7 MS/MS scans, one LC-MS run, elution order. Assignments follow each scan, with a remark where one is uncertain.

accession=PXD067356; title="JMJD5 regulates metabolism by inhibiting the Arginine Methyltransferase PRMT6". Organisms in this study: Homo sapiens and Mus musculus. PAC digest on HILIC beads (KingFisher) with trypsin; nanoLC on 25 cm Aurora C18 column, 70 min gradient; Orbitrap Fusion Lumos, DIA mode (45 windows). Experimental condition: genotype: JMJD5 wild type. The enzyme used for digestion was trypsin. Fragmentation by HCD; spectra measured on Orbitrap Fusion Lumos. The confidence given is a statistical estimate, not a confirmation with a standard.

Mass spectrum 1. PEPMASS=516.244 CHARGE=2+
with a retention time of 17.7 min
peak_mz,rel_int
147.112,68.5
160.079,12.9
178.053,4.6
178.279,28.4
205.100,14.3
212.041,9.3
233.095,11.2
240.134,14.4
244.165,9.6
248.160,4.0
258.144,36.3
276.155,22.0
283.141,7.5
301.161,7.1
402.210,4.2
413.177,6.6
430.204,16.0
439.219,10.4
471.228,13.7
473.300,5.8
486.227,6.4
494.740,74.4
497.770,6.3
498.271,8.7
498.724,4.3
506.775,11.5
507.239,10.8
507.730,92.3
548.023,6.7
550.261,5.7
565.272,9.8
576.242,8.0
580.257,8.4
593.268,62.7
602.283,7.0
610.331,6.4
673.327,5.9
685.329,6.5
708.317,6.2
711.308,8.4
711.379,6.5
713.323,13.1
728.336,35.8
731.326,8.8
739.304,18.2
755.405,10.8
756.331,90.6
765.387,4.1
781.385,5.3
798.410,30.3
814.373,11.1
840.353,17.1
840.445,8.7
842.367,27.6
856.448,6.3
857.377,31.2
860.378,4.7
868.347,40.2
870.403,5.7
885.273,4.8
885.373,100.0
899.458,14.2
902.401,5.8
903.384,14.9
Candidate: [Carbamyl]-TREYYEK [very likely]
Modifications: carbamylation on the N-terminus; Molecular formula: C45H66N12O16; Residues the ladder does not order: T1-R2
Peaks accounted for: {"y(1)": 147.112, "y(2)-H2O": 258.144, "y(2)": 276.155, "b(2)": 301.161, "a(3)": 402.210, "b(3)-NH3": 413.177, "b(3)": 430.204, "y(3)": 439.219, "p-H2O²⁺": 507.239, "p-NH3²⁺": 507.730, "a(4)": 565.272, "b(4)-NH3": 576.242, "b(4)": 593.268, "y(4)": 602.283, "a(5)": 728.336, "y(5)": 731.326, "b(5)-NH3": 739.304, "b(5)": 756.331, "a(6)": 857.377, "b(6)-NH3": 868.347, "y(6)-NH3": 870.403, "b(6)": 885.373}

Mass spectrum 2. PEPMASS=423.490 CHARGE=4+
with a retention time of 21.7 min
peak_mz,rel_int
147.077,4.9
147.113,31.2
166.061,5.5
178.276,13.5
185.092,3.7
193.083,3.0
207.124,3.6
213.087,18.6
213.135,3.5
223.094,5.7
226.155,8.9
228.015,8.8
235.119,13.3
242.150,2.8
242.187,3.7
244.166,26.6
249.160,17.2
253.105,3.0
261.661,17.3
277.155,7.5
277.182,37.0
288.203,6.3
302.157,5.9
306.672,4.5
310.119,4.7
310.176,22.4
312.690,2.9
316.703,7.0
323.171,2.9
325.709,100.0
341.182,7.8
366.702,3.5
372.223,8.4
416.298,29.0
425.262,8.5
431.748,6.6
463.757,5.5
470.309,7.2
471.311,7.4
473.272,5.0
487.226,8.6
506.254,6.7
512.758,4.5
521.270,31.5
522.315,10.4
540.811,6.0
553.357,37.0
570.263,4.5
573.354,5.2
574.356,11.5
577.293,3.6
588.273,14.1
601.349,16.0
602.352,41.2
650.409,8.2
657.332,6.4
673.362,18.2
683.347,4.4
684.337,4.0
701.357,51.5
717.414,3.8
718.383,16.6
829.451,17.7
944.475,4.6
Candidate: [Carbamyl]-GRTETLKPDPHLRK [likely]
Peaks accounted for: {"y(1)": 147.113, "int. PD-CO": 185.092, "int. PH-CO": 207.124, "int. PD": 213.087, "int. KP": 226.155, "int. PH": 235.119, "int. LK": 242.187, "b(7)³⁺": 277.155, "y(4)²⁺": 277.182, "y(5)²⁺": 325.709, "int. KPD": 341.182, "y(3)": 416.298, "y(7)²⁺": 431.748, "b(8)²⁺": 463.757, "b(4)": 487.226, "b(9)-NH3²⁺": 512.758, "b(9)²⁺": 521.270, "y(4)": 553.357, "b(5)-H2O": 570.263, "b(5)": 588.273, "y(5)": 650.409, "a(6)": 673.362, "b(6)-H2O": 683.347, "b(6)-NH3": 684.337, "b(6)": 701.357, "b(7)": 829.451}

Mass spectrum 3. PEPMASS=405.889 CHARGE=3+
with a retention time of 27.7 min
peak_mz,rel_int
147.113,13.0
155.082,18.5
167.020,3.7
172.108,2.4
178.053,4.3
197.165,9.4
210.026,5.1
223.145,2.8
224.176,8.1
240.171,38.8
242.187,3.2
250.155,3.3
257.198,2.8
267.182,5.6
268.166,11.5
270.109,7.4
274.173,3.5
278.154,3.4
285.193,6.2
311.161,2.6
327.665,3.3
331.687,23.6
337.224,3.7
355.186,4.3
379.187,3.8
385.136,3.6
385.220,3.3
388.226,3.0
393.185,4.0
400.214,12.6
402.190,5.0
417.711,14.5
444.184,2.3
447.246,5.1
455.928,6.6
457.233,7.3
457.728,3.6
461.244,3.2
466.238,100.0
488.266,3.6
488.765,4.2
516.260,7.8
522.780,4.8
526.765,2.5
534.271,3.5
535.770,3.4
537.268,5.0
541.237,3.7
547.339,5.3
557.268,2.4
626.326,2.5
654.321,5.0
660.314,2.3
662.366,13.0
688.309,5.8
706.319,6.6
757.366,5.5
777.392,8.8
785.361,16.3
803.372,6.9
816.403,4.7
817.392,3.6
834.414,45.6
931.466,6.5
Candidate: [Carbamyl]-KLPGDDRLMK [very likely]
Modifications: carbamylation on the N-terminus; Molecular formula: C51H90N16O16S; Residues the ladder does not order: R7-L8
Peaks accounted for: {"y(1)": 147.113, "int. PG": 155.082, "b(1)": 172.108, "a(2)": 257.198, "b(2)-H2O": 267.182, "b(2)-NH3": 268.166, "int. PGD": 270.109, "y(4)²⁺": 274.173, "y(2)": 278.154, "b(2)": 285.193, "y(8)³⁺": 311.161, "y(5)²⁺": 331.687, "int. PGDD": 385.136, "int. DRL": 385.220, "p-NH3³⁺": 400.214, "y(7)²⁺": 417.711, "int. GDDR": 444.184, "y(8)-H2O²⁺": 457.233, "y(8)-NH3²⁺": 457.728, "b(8)-NH3²⁺": 461.244, "y(8)²⁺": 466.238, "int. DRLM": 516.260, "y(9)²⁺": 522.780, "b(9)-NH3²⁺": 526.765, "b(5)-NH3": 537.268, "int. PGDDR": 541.237, "y(4)": 547.339, "int. PGDDRL": 654.321, "y(5)": 662.366, "y(6)": 777.392, "y(7)-H2O": 816.403, "y(7)-NH3": 817.392, "y(7)": 834.414, "y(8)": 931.466}

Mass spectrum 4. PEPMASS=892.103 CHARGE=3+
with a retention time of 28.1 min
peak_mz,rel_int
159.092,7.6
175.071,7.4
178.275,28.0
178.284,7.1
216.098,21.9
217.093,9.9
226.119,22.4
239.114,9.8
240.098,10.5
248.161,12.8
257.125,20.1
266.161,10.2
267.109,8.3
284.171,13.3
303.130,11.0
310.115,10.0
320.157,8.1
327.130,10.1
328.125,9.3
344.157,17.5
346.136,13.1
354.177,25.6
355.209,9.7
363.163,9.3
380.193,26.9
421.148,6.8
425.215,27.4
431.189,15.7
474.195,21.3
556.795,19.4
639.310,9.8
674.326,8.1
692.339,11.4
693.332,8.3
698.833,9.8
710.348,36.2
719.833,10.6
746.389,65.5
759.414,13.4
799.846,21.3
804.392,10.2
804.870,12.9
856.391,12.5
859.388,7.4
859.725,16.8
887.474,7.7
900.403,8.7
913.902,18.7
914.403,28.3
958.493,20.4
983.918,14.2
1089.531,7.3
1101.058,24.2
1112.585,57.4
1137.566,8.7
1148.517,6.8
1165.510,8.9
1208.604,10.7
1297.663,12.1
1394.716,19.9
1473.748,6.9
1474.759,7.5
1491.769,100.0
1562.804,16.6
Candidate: [Carbamyl]-SSQQPSTPQQAPPGQPQQGTFVAHK [likely]
Peaks accounted for: {"int. SQ": 216.098, "int. QP": 226.119, "int. QQ": 257.125, "y(2)-H2O": 266.161, "y(2)": 284.171, "b(3)-H2O": 328.125, "int. SQQ": 344.157, "b(3)": 346.136, "int. QQP": 354.177, "y(3)": 355.209, "int. PPGQ": 380.193, "int. PQQA": 425.215, "b(4)": 474.195, "y(10)²⁺": 556.795, "int. PSTPQQ": 639.310, "y(14)²⁺": 746.389, "y(7)": 759.414, "y(8)": 887.474, "y(18)²⁺": 958.493, "y(21)²⁺": 1101.058, "y(10)": 1112.585, "y(12)": 1297.663, "y(13)": 1394.716, "y(14)-H2O": 1473.748, "y(14)-H2O+i": 1474.759, "y(14)": 1491.769, "y(15)": 1562.804}

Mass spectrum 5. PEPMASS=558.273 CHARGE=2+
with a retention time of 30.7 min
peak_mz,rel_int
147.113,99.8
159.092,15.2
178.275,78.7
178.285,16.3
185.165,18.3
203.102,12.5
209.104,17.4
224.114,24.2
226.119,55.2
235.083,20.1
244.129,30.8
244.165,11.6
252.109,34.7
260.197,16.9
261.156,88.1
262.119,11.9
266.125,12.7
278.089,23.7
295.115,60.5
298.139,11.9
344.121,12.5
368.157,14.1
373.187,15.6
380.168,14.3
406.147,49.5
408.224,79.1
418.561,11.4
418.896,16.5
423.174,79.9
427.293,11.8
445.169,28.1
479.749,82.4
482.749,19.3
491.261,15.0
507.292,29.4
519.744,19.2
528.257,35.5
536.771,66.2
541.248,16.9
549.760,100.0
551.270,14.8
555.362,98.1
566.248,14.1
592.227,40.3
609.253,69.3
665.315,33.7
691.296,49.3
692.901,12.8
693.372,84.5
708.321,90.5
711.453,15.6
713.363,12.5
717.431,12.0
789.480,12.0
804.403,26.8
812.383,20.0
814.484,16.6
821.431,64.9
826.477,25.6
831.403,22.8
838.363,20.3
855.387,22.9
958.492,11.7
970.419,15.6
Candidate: [Carbamyl]-NHQWVFNK [very likely]
Modifications: carbamylation on the N-terminus; Molecular formula: C51H70N16O13; From protein: DNA repair and recombination protein RAD54B (RAD54B, Q9Y620); Residues the ladder does not order: none
Peaks accounted for: {"y(1)": 147.113, "imm(W)": 159.092, "y(2)-NH3": 244.129, "y(2)": 261.156, "int. FN": 262.119, "int. HQ": 266.125, "b(2)-NH3": 278.089, "b(2)": 295.115, "b(3)-NH3": 406.147, "y(3)": 408.224, "b(3)": 423.174, "y(7)²⁺": 479.749, "y(4)": 507.292, "p-NH3²⁺": 549.760, "int. HQWV": 551.270, "b(4)-NH3": 592.227, "b(4)": 609.253, "b(5)-NH3": 691.296, "y(5)": 693.372, "b(5)": 708.321, "y(6)-NH3": 804.403, "y(6)": 821.431, "b(6)-NH3": 838.363, "b(6)": 855.387, "y(7)": 958.492}

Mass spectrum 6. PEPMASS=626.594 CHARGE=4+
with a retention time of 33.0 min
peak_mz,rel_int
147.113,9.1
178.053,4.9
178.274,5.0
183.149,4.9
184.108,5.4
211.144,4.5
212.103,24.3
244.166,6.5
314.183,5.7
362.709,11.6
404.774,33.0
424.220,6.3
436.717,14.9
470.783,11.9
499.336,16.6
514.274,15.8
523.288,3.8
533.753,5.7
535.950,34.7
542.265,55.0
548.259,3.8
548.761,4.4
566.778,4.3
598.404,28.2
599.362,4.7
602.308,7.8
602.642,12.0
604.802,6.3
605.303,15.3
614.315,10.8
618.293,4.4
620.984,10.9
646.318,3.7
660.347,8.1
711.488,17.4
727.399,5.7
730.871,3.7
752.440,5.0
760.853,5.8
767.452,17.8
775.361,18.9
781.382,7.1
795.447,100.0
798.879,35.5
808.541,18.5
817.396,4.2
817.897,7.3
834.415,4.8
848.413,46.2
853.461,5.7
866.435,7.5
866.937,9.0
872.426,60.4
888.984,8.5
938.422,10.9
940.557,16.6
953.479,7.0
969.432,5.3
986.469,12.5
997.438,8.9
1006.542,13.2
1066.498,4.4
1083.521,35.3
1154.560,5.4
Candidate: KAGEEVIAGPEREN[Deamidated]DVPLVVRPK [likely]
Peaks accounted for: {"y(1)": 147.113, "y(2)": 244.166, "y(7)²⁺": 404.774, "y(4)": 499.336, "y(5)": 598.404, "b(6)": 614.315, "y(6)": 711.488, "b(7)": 727.399, "b(15)²⁺": 798.879, "y(7)": 808.541, "b(16)²⁺": 848.413, "y(15)²⁺": 853.461, "y(16)²⁺": 888.984, "b(18)²⁺": 953.479}

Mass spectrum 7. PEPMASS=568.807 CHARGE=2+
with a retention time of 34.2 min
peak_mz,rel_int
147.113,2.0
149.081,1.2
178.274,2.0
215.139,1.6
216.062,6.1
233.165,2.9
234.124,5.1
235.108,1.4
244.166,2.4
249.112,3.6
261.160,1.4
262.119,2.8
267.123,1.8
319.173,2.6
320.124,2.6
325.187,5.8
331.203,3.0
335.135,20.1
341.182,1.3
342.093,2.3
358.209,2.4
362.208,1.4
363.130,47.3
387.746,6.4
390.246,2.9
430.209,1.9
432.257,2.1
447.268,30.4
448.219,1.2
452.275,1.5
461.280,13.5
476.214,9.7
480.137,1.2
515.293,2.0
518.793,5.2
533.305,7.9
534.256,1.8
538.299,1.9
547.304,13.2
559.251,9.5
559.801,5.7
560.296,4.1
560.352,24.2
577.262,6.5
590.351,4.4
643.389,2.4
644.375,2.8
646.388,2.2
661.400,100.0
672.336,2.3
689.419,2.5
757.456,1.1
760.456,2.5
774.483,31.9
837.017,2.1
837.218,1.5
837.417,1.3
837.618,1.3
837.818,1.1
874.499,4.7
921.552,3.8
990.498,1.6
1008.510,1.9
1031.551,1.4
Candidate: [Carbamyl]-GDFITIGSRK [very likely]
Modifications: carbamylation on the N-terminus; Molecular formula: C49H81N15O16; From protein: Acylglycerol kinase, mitochondrial (AGK, Q53H12); Residues the ladder does not order: S8-R9
Peaks accounted for: {"y(1)": 147.113, "int. IT": 215.139, "b(2)": 216.062, "int. FI-CO": 233.165, "int. FI": 261.160, "y(6)²⁺": 331.203, "a(3)": 335.135, "int. FIT": 362.208, "b(3)": 363.130, "y(7)²⁺": 387.746, "y(3)": 390.246, "y(4)": 447.268, "a(4)": 448.219, "y(8)-H2O²⁺": 452.275, "y(8)²⁺": 461.280, "b(4)": 476.214, "y(9)²⁺": 518.793, "b(5)-H2O": 559.251, "p-H2O²⁺": 559.801, "p-NH3²⁺": 560.296, "y(5)": 560.352, "b(5)": 577.262, "y(6)-H2O": 643.389, "y(6)-NH3": 644.375, "y(6)": 661.400, "b(6)-H2O": 672.336, "y(7)-NH3": 757.456, "y(7)": 774.483, "y(8)": 921.552, "b(9)": 990.498}